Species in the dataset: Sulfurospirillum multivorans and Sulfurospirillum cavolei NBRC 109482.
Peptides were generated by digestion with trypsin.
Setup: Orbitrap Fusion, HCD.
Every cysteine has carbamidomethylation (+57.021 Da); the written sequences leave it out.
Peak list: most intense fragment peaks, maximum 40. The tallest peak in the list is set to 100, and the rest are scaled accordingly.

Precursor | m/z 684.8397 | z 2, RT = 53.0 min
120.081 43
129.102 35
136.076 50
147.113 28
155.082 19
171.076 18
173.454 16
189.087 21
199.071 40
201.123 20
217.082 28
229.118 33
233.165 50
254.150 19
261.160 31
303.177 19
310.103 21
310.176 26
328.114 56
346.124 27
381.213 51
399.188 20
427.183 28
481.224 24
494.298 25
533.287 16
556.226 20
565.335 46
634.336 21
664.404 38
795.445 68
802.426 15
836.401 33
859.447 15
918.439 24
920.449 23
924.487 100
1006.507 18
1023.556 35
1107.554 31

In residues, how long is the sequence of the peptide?
Residue count: 12.

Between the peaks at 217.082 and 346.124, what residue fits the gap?
The interval measures 129.042 and matches glutamate (E), residue mass 129.043.

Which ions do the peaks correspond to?
147.113 y1 +K; 310.176 y2 +Y; 381.213 y3 +A; 494.298 y4 +I; 565.335 y5 +A; 664.404 y6 +V; 795.445 y7 +M; 924.487 y8 +E; 1023.556 y9 +V; 217.082 b2 +ES; 346.124 b3 +E; 129.102 y1-H2O; 199.071 b2-H2O; 328.114 b3-H2O; 427.183 b4-H2O; 556.226 b5-H2O; 189.087 a2; 201.123 internal EV-CO; 229.118 internal EV; 136.076 imm. Y

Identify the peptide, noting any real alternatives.
ESEVEMVAIAYK, firm

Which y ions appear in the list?
y1, y2, y3, y4, y5, y6, y7, y8 and y9.